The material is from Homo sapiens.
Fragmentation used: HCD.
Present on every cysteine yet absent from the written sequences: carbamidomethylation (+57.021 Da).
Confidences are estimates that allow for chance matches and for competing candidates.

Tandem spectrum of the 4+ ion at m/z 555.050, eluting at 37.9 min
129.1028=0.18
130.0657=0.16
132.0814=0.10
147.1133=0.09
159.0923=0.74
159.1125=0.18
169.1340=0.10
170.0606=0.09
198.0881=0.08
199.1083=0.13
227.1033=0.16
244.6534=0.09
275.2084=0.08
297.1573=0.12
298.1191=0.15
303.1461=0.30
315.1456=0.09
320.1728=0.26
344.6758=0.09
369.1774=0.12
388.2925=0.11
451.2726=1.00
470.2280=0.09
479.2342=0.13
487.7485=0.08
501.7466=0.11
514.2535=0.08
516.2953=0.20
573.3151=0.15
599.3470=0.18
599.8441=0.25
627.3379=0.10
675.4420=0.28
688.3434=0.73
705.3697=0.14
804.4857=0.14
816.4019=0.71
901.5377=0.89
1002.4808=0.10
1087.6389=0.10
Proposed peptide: YRPVGDQWQSVPESTVLKK, 0.99
Modified residues: none
Molecular formula: C100H157N27O30
Monoisotopic mass: 2216.1590 Da
Backbone bonds with an ion: 13 of 18
Protein: tRNA (guanine-N(7)-)-methyltransferase non-catalytic subunit WDR4 (WDR4, P57081)
Position in protein: 317-335
Observed mass: 2216.171 Da
Fragment ions: 147.1133 (y1 +K) | 275.2084 (y2 +K) | 388.2925 (y3 +L) | 675.4420 (y6 +STV) | 804.4857 (y7 +E) | 901.5377 (y8 +P) | 451.2726 (y8++) | 1087.6389 (y10 +SV) | 320.1728 (b2 +YR) | 516.2953 (b4 +PV) | 573.3151 (b5 +G) | 688.3434 (b6 +D) | 344.6758 (b6++) | 816.4019 (b7 +Q) | 1002.4808 (b8 +W) | 501.7466 (b8++) | 129.1028 (y1-H2O) | 599.3470 (y11-H2O++) | 599.8441 (y11-NH3++) | 303.1461 (b2-NH3) | 199.1083 (PE-CO internal) | 227.1033 (PE internal) | 315.1456 (QW internal) | 369.1774 (PVGD internal) | 514.2535 (PESTV internal) | 627.3379 (PESTVL internal) | 159.0923 (immonium W)